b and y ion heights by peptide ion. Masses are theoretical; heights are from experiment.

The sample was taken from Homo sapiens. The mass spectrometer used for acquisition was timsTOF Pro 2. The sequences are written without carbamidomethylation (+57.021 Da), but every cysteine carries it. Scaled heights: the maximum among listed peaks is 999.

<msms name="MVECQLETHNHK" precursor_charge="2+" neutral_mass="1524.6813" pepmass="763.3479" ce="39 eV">
<mzs>360.16 535.27 636.32 648.25 761.33 765.36 878.45 1006.51 1166.54 1295.58</mzs>
<intensities>702 593 509 748 690 999 793 503 619 161</intensities>
<ion>"b3" "y4" "y5" "b5" "b6" "y6" "y7" "y8" "y9" "y10"</ion>
</msms>

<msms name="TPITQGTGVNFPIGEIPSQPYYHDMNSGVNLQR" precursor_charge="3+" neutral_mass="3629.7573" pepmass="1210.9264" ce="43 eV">
<mzs>541.30 699.37 855.46 969.50 1003.46 1116.57 1133.54 1153.04 1326.71 1512.77</mzs>
<intensities>653 556 999 411 902 596 338 516 459 210</intensities>
<ion>"b5" "b7" "b9" "b10" "y17^2+" "b11" "y10" "y20^2+" "b13" "b15"</ion>
</msms>

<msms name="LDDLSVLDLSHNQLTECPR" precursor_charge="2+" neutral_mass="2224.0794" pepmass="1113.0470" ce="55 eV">
<mzs>344.15 544.26 643.33 662.29 756.41 775.38 871.44 1017.48 1208.62 1354.65 1469.68 1582.76</mzs>
<intensities>272 344 558 389 571 649 999 714 143 344 487 305</intensities>
<ion>"b3" "b5" "b6" "y5" "b7" "y6" "b8" "y8" "b11" "y11" "y12" "y13"</ion>
</msms>

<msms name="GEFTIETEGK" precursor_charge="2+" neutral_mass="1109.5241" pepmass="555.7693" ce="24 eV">
<mzs>333.18 334.14 434.22 435.19 548.27 563.27 676.35 677.31 777.40 778.36 907.40 924.47 964.43</mzs>
<intensities>417 539 999 643 674 654 654 427 969 305 478 586 356</intensities>
<ion>"y3" "b3" "y4" "b4" "b5" "y5" "y6" "b6" "y7" "b7" "b8" "y8" "b9"</ion>
</msms>

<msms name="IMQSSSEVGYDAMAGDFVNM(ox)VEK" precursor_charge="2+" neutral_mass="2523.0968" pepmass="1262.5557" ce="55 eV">
<mzs>276.16 373.19 460.22 547.25 634.29 636.30 735.37 763.33 862.40 882.44 919.42 997.47 1054.49 1125.52 1256.56 1327.60 1442.63 1662.71</mzs>
<intensities>999 420 315 420 298 414 524 613 601 309 254 166 386 132 50 342 348 83</intensities>
<ion>"y2" "b3" "b4" "b5" "b6" "y5" "y6" "b7" "b8" "y7" "b9" "y8" "y9" "y10" "y11" "y12" "y13" "y15"</ion>
</msms>

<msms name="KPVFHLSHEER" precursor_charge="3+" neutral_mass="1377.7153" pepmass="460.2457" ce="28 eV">
<mzs>454.22 472.29 527.76 570.26 577.29 625.82 657.30 770.38 907.44</mzs>
<intensities>908 703 999 169 816 739 788 429 338</intensities>
<ion>"y7^2+" "b4" "y8^2+" "y4" "y9^2+" "y10^2+" "y5" "y6" "y7"</ion>
</msms>

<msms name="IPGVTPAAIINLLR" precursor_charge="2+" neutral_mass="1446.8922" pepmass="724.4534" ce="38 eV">
<mzs>367.23 468.28 515.33 628.41 707.41 741.50 812.54 883.57 980.63 1081.67 1180.74 1334.82</mzs>
<intensities>364 373 486 158 316 188 239 295 999 221 268 230</intensities>
<ion>"b4" "b5" "y4" "y5" "b8" "y6" "y7" "y8" "y9" "y10" "y11" "y13"</ion>
</msms>

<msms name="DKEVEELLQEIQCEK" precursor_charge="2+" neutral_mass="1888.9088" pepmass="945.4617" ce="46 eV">
<mzs>373.17 436.19 472.24 564.24 601.28 677.33 730.33 806.37 843.41 934.43 956.49 1047.51 1160.60 1213.59 1289.64 1326.68 1418.68</mzs>
<intensities>826 647 820 586 549 475 592 389 512 999 925 444 586 228 438 247 240</intensities>
<ion>"b3" "y3" "b4" "y4" "b5" "y5" "b6" "y6" "b7" "y7" "b8" "y8" "y9" "b10" "y10" "b11" "y11"</ion>
</msms>

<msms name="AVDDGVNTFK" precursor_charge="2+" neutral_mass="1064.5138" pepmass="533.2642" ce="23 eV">
<mzs>286.14 294.18 395.23 401.17 458.19 509.27 608.34 665.36 772.35 780.39 895.42 919.42 994.48</mzs>
<intensities>159 155 131 131 237 325 71 227 162 166 999 114 134</intensities>
<ion>"b3" "y2" "y3" "b4" "b5" "y4" "y5" "y6" "b8" "y7" "y8" "b9" "y9"</ion>
</msms>

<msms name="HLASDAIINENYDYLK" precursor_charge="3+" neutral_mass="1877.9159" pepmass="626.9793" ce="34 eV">
<mzs>524.25 538.29 595.28 701.35 708.37 815.39 821.45 944.44 1058.48</mzs>
<intensities>755 584 688 859 999 725 599 318 777</intensities>
<ion>"b5" "y4" "b6" "y5" "b7" "y6" "b8" "y7" "y8"</ion>
</msms>

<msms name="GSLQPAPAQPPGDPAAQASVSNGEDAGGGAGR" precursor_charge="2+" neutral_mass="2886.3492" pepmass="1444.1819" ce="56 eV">
<mzs>545.28 651.35 660.31 722.38 850.44 1047.44 1233.55 1503.68</mzs>
<intensities>682 843 466 150 999 305 305 355</intensities>
<ion>"y7" "b7" "y8" "b8" "b9" "y12" "y14" "y17"</ion>
</msms>